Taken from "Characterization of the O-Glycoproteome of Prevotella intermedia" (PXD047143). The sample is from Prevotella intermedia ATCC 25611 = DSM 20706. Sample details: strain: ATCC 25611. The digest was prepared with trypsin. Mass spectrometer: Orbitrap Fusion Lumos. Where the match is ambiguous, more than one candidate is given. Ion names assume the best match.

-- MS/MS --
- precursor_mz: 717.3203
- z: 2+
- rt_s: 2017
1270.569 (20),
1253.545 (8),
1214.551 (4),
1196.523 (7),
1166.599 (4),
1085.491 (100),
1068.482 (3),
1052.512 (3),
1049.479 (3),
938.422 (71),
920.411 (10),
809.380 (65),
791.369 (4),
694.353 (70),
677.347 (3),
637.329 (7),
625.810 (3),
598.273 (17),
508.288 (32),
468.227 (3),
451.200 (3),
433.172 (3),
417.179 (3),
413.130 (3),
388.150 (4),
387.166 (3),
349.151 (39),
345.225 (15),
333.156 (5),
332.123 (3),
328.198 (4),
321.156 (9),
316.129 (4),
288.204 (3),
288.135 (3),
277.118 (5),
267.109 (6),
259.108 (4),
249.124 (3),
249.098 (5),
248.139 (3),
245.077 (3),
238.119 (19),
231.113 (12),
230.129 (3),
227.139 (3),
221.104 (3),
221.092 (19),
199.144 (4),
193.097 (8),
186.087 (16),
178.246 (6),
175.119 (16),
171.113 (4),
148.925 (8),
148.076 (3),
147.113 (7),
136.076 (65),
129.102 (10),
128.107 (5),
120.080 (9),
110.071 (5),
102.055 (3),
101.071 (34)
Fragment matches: y1 175.119; y2 288.204; y3 345.225; y4 508.288; y5 637.329; y6 694.353; y7 809.380; y8 938.422; y9 1085.491; y11 1270.569; b2 221.092; b3 349.151; y3-NH3 328.198; y7-H2O 791.369; y8-H2O 920.411; y10-NH3 1196.523; y10-H2O 2+ 598.273; y11-NH3 1253.545; b3-NH3 332.123; a2 193.097; a3 321.156; int(GI) 171.113; int(GQ) 186.087; int(ED) 245.077; int(FE-CO) 249.124; int(FE-H2O) 259.108; int(FE) 277.118; int(GQF) 333.156; Imm-Q 101.071; Imm-E 102.055; Imm-F 120.080; Imm-Y 136.076
ID: YGQFEDGEYGIR - 0.99
Molecular formula: C64H88N16O22 | Monoisotopic mass: 1432.6259 Da | Explained intensity: 82% | Observed mass: 1432.626 Da | Stretches of unproven order: none